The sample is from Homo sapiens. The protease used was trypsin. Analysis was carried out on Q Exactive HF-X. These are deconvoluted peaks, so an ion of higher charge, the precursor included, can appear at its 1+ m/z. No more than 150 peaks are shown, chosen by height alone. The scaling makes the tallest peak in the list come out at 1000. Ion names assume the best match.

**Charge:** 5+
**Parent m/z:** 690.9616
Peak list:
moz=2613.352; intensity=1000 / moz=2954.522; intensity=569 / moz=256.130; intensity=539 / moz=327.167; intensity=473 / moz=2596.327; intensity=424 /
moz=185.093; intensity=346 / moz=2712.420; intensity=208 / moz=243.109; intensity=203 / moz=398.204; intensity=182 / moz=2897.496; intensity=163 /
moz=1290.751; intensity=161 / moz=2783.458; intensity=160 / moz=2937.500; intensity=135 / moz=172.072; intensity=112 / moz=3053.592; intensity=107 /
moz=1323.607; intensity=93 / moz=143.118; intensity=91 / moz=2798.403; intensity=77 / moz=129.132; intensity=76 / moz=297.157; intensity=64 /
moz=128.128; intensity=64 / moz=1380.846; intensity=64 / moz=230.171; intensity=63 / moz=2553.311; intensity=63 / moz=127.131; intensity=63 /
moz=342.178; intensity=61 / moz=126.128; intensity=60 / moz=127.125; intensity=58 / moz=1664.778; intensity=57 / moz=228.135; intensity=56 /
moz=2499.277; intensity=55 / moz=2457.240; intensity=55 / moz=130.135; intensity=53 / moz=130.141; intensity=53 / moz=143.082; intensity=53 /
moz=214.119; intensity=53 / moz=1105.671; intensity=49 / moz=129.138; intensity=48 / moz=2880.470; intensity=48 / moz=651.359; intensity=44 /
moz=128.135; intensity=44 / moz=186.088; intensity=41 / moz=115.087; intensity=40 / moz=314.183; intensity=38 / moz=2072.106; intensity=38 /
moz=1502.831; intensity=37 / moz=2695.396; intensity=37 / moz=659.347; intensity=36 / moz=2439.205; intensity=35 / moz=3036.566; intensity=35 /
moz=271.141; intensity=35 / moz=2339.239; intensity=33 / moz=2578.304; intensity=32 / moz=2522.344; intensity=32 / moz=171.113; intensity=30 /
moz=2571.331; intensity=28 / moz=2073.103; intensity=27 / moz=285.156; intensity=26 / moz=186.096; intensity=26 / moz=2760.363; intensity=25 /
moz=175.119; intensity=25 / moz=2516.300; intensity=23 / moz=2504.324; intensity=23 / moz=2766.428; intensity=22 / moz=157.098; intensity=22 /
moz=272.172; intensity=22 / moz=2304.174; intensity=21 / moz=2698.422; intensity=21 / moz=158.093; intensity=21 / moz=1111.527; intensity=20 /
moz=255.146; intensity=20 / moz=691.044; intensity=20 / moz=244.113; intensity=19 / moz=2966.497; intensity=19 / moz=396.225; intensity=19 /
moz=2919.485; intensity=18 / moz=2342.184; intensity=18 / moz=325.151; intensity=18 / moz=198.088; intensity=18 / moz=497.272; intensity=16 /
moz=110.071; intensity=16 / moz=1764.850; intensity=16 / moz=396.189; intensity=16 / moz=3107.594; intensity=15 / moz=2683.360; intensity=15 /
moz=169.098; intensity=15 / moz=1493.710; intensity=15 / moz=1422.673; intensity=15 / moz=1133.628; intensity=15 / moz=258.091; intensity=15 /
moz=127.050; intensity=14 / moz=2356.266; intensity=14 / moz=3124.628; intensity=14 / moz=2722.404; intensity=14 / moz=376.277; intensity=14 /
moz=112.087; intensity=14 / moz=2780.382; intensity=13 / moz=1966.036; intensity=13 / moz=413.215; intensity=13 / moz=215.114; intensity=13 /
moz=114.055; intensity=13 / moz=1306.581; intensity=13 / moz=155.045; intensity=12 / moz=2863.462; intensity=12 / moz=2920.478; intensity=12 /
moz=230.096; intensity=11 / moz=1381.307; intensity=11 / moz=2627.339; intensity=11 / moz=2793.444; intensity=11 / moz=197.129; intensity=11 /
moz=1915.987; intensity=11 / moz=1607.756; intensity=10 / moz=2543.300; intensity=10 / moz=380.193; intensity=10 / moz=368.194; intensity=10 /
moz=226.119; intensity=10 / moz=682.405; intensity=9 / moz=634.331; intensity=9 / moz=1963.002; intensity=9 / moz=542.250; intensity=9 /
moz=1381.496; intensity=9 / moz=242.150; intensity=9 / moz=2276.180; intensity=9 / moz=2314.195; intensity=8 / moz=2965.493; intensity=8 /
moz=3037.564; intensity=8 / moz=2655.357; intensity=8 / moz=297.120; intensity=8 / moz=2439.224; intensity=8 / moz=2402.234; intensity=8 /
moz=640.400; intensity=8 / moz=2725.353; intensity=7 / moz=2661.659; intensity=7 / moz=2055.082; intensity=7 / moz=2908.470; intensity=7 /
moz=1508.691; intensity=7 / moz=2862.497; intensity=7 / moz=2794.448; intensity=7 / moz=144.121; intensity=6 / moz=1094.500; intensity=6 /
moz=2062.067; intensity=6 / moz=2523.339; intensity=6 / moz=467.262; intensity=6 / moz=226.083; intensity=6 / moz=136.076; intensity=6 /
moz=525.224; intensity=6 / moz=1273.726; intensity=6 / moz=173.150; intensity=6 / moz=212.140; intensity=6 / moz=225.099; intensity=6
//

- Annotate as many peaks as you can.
  - 175.12: y1
- 272.17: y2
- 651.36: y6
- 1105.67: y8
- 1290.75: y10
- 1502.83: y12
- 2072.11: y17
- 2356.27: y20
- 2516.30: y21
- 2613.35: y22
- 2712.42: y23
- 2783.46: y24
- 3053.59: y27
- 3124.63: y28
- 114.06: b1
- 185.09: b2
- 256.13: b3
- 327.17: b4
- 398.20: b5
- 497.27: b6
- 2897.50: b27
- 2954.52: b28
- 158.09: y1-NH3
- 255.15: y2-NH3
- 634.33: y6-NH3
- 1273.73: y10-NH3
- 2055.08: y17-NH3
- 2339.24: y20-NH3
- 2499.28: y21-NH3
- 2596.33: y22-NH3
- 2695.40: y23-NH3
- 2766.43: y24-NH3
- 3036.57: y27-NH3
- 3107.59: y28-NH3
- 380.19: b5-H2O
- 2880.47: b27-NH3
- 2937.50: b28-NH3
- 157.10: a2
- 228.14: a3
- 115.09: AA-CO internal
- 143.08: AA internal
- 143.12: AV-CO internal
- 171.11: AV internal
- 172.07: GN internal
- 186.09: NA internal
- 197.13: VP internal
- 214.12: AAA internal
- 226.12: QP internal
- 230.10: PC(cam)-CO internal
- 242.15: AAV internal
- 243.11: GNA internal
- 258.09: PC(cam) internal
- 271.14: VGN internal
- 285.16: NAV internal
- 342.18: AVGN internal
- 542.25: PC(cam)GAR internal
- 640.40: GQPK(tmt) internal
- 112.09: imm. R-NH3
- 230.17: whole tag
- 126.13: tag reporter
- 127.13: tag reporter
- 127.13: tag reporter
- 128.13: tag reporter
- 128.14: tag reporter
- 129.13: tag reporter
- 129.14: tag reporter
- 130.14: tag reporter
- 130.14: tag reporter
- 144.12: AV-CO internal 13C
- 186.10: b2 13C
- 244.11: GNA internal 13C
- 2073.10: y17 13C
- 3037.56: y27-NH3 13C

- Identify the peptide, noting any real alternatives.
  {"(ac)-AAAAAVGNAVPC(cam)GARPC(cam)GVRPDGQPK(tmt)PGPQPR": "99%"}

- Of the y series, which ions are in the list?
  y1, y2, y6, y8, y10, y12, y17, y20, y21, y22, y23, y24, y27 and y28.